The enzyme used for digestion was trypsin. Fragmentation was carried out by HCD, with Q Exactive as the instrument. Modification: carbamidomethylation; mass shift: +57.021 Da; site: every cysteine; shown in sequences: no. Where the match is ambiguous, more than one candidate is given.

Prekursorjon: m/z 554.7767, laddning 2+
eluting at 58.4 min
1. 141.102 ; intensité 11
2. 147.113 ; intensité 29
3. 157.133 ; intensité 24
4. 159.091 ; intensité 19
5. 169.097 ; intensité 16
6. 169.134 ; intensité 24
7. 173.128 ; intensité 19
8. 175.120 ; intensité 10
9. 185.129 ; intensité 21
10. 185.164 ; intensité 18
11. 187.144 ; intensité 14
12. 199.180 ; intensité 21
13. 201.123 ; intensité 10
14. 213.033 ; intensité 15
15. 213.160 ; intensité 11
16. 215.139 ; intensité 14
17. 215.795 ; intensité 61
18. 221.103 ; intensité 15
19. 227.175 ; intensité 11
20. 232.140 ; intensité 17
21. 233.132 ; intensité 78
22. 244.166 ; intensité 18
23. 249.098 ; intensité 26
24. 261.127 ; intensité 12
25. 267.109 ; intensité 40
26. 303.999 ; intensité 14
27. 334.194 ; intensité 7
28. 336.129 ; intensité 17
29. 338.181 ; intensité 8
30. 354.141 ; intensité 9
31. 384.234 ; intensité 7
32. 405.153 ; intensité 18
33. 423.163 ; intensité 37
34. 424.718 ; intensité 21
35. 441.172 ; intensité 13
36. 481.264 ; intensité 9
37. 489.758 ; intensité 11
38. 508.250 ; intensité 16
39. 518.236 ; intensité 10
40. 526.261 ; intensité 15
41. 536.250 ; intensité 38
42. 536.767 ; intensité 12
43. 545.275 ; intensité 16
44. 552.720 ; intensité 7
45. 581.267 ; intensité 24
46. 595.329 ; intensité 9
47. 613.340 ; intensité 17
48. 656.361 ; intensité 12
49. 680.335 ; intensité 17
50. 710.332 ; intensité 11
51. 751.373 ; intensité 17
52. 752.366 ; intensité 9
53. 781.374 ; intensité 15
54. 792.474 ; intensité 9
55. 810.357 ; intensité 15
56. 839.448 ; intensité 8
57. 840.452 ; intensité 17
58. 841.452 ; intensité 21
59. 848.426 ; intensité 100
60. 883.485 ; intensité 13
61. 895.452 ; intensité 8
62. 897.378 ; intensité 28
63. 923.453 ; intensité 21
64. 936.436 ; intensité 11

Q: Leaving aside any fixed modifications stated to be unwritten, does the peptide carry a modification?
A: Yes - oxidation on M1.

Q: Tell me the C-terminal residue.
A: Arginine, written R.

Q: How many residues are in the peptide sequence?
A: 10 residues.

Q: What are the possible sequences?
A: M[Oxidation]LPAVSFDGR [99%]

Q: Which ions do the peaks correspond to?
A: 175.12 -> y1+, 232.14 -> y2+, 233.13 -> a2+, 261.13 -> b2+, 424.72 -> y8++, 481.26 -> y9++, 581.27 -> y5+, 680.34 -> y6+, 751.37 -> y7+, 848.43 -> y8+

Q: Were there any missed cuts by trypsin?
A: No, none.

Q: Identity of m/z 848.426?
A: The peak at m/z 848.426 is assigned to y8+, which represents the last 8 residues (PAVSFDGR), charge 1+.

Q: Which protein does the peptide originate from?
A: UDP-N-acetylglucosamine pyrophosphorylase 1 like 1 (UAP1L1, A0AAA9SCQ9), residues 201 to 210.

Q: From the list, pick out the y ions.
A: y1, y2, y5, y6, y7, y8 and y9.